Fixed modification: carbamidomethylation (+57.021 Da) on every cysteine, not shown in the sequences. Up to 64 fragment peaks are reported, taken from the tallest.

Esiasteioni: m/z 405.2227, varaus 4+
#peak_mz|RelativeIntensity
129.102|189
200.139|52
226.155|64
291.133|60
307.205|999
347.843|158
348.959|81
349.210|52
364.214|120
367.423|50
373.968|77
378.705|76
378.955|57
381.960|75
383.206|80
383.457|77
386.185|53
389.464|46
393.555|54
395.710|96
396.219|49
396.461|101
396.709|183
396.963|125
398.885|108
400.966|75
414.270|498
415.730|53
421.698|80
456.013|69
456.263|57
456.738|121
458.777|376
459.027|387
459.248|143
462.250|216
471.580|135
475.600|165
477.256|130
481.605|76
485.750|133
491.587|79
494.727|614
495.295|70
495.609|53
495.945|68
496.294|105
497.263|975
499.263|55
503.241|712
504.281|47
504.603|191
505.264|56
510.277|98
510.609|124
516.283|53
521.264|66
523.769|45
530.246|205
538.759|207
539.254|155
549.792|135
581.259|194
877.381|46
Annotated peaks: y6 2+ (307.205), y14 3+ (497.263), b9 2+ (503.241), b9-NH3 2+ (494.727), y4 (414.270), b10 2+ (538.759), b10-NH3 2+ (530.246), y13 3+ (459.248), b13 3+ (477.256), b14 3+ iso1 (510.609), b14 3+ (510.277), prec-NH3 4+ (400.966), int(KP) (226.155), int(AK) (200.139)
Proposed sequence: KNGFREGSEAKPKVA (confident)
PTMs: none; Chemical formula: C70H116N22O22; Monoisotopic mass: 1616.8635 Da; Mass error: -1.1 ppm; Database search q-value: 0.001; Protein match: Ribosomal protein L37 (CHLRE_10g430400v5, A8IBG1); Residues: 78-92; Termini: one end was not made by the enzyme; Residues whose order the peaks leave open: G3-E9, P12-K13

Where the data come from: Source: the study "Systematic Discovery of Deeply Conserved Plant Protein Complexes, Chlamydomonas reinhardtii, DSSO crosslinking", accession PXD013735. This sample is of Chlamydomonas reinhardtii origin. Sample conditions: run type: fraction series; strain: UTEX 90; material: whole-cell native extract; treatment: DSSO crosslinking (0.5 mM, 1 hour); extract: size exclusion chromatography fraction of native extract; fraction: SEC fraction 13. The proteins underwent chymotrypsin digestion. The spectra come from Orbitrap Fusion Lumos, and fragmentation was by CID.